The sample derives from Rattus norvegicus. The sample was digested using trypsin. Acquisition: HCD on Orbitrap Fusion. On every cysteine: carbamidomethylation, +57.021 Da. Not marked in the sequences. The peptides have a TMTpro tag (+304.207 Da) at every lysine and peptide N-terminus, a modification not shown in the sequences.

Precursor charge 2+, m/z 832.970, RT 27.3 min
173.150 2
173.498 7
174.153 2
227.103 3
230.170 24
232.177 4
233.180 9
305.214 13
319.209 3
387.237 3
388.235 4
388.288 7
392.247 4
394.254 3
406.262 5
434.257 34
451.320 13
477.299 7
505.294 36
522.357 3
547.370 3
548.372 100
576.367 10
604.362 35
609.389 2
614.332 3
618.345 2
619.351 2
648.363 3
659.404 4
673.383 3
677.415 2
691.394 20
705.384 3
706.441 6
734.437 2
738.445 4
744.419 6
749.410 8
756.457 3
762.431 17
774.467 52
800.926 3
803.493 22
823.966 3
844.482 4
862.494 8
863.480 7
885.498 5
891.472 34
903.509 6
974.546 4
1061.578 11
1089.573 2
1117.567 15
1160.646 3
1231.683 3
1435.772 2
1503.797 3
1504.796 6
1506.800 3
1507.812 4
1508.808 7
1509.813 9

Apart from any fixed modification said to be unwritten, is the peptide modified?
None.

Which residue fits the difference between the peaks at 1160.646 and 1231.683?
Gap: 71.037 | Match: alanine (A) | Residue mass: 71.037

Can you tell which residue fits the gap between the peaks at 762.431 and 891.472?
Difference 129.041, in line with glutamate (E) (residue mass 129.043).

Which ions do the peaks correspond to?
548.372 [y2] | 774.467 [y4] | 505.294 [b2] | 604.362 [b3] | 891.472 [b6] | 434.257 [b1] | 691.394 [b4] | 762.431 [b5] | 1117.567 [b8] | 451.320 [y1] | 305.214 [intact tag] | 1061.578 [y7] | 576.367 [a3] | 863.480 [a6] | 477.299 [a2] | 744.419 [b5-18] | 903.509 [y5] | 406.262 [a1] | 885.498 [y5-18] | 659.404 [y3-18] | 974.546 [y6] | 823.966 [precursor-18(2+)] | 1160.646 [y8] | 673.383 [b4-18] | 227.103 [internal EP] | 1231.683 [y9] | 756.457 [y4-18] | 734.437 [a5] | 1089.573 [a8] | 677.415 [y3]

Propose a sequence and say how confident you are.
EAVSAEPEPK
Estimated confidence: very high
Alternatives: -